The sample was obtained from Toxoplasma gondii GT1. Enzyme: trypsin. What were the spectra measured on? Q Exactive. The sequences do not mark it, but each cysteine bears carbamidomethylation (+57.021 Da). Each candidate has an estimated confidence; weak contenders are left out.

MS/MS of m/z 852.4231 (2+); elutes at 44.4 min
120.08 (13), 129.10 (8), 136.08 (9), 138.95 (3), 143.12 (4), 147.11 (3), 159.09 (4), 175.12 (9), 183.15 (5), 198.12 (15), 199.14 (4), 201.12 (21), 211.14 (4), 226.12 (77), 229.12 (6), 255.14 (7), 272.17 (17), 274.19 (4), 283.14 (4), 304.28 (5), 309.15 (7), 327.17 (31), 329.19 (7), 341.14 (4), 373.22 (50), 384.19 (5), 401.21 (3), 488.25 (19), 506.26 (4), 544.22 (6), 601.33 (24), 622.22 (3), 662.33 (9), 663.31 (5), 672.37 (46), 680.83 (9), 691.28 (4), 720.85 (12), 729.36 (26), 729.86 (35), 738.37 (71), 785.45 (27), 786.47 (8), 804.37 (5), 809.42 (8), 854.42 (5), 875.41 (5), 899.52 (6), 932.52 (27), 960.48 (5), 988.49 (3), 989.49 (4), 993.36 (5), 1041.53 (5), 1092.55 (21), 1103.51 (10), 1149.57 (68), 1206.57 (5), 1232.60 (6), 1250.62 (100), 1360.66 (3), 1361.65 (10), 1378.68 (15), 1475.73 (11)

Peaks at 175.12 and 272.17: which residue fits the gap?
Gap: 97.05 | Match: proline (P) | Residue mass: 97.05

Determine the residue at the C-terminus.
Arginine, R.

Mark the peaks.
mz,ion
175.12,y1 +R
272.17,y2 +P
373.22,y3 +T
488.25,y4 +D
601.33,y5 +L
672.37,y6 +A
785.45,y7 +L
932.52,y8 +F
1092.55,y9 +C
1149.57,y10 +G
1250.62,y11 +T
1378.68,y12 +Q
1475.73,y13 +P
738.37,y13++
229.12,b2 +DL
1103.51,b10
255.14,y2-NH3
1232.60,y11-H2O
1360.66,y12-H2O
1361.65,y12-NH3
680.83,y12-H2O++
729.36,y13-H2O++
729.86,y13-NH3++
201.12,a2
183.15,internal LP-CO
198.12,internal PQ-CO
211.14,internal LP
226.12,internal PQ
309.15,internal PQT-H2O
327.17,internal PQT
384.19,internal PQTG
544.22,internal PQTGC
691.28,internal PQTGCF
120.08,immonium F

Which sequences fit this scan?
DLPQTGCFLALDTPR [high]

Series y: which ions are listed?
y1, y2, y3, y4, y5, y6, y7, y8, y9, y10, y11, y12 and y13.

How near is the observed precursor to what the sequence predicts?
Calc. m/z 852.4247, error -1.9 ppm.

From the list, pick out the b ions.
b2 and b10.